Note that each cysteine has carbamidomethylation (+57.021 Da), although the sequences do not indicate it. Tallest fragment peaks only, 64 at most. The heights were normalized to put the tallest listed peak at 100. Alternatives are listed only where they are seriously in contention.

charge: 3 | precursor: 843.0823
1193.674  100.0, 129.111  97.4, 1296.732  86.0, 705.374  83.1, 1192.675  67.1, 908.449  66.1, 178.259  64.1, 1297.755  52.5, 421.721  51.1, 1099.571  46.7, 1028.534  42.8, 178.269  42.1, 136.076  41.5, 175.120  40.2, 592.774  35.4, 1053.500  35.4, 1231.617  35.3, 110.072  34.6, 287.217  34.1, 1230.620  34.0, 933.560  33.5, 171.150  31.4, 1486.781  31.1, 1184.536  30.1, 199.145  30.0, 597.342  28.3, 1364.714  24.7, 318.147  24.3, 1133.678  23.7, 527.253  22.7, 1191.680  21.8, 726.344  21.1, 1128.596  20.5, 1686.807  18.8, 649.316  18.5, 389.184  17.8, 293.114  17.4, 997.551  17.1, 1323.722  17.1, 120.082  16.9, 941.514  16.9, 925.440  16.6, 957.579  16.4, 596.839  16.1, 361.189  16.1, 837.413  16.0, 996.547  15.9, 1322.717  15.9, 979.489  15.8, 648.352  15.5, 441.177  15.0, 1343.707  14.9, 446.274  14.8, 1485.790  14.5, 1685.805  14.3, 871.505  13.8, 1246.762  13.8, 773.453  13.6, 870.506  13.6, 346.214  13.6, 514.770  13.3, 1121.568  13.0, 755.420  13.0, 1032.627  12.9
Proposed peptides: {"LDRPEDQAQMLMASVHGAMLSAR": "near certain, 99%"}
Modified residues: none
Calculated monoisotopic mass: 2526.2141 Da
Organism: Rhizobium etli
Measured neutral mass: 2526.225 Da
Residues whose order the peaks leave open: L1-D6, S14-V15, A18-M19, L20-A22
What each peak is: 175.120 (y1), 446.274 (y4), 648.352 (y6), 705.374 (y7), 421.721 (y8^2), 1028.534 (y10), 514.770 (y10^2), 1099.571 (y11), 1230.620 (y12), 1343.707 (y13), 837.413 (y16^2), 726.344 (b6), 925.440 (b8), 1053.500 (b9), 527.253 (b9^2), 1184.536 (b10), 592.774 (b10^2), 649.316 (b11^2), 1685.805 (b15), 389.184 (int MASV), 110.072 (immonium H), 1231.617 (y12+i), 1686.807 (b15+i)

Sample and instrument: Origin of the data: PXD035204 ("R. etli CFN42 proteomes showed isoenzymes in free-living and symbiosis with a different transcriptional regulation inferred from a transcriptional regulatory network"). Sample: Rhizobium etli CFN 42. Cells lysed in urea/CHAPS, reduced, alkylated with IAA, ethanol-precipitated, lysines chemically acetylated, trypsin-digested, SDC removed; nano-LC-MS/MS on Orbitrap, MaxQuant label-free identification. Sample details: strain: CFN42; material: bacteroids from root nodules; setting: symbiosis with Phaseolus vulgaris; time: 18 days post-inoculation. The protein sample was treated with trypsin for digestion. The measurements used LTQ as the mass spectrometer and HCD for fragmentation.